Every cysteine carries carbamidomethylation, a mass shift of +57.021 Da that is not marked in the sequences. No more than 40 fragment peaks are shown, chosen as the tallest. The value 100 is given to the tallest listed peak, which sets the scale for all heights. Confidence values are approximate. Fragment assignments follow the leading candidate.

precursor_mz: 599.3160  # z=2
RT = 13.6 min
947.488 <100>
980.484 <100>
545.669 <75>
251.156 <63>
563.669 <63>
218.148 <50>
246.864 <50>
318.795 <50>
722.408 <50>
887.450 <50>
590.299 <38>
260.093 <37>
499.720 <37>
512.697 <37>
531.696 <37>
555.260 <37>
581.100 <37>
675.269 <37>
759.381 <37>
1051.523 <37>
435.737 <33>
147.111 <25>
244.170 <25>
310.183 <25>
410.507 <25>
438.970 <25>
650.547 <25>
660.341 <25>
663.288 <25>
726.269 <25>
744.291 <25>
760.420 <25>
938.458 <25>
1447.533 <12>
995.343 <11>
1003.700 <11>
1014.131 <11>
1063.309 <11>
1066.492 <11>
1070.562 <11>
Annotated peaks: y1 (147.111) | y2 (218.148) | y8 (947.488) | b2 (251.156) | b6 (722.408) | b8 (980.484) | b9 (1051.523) | a3 (310.183) | prec-H2O 2+ (590.299)
Hits:
1. LHSLRDEEAK: 45%
2. LHSIRDEEAK: 45%
Precursor neutral mass: 1196.617 Da

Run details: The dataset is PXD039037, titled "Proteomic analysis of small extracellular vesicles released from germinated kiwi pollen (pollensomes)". Species sampled: Actinidia chinensis. Digestion was done with trypsin. The experiment used TripleTOF 6600 as its mass spectrometer.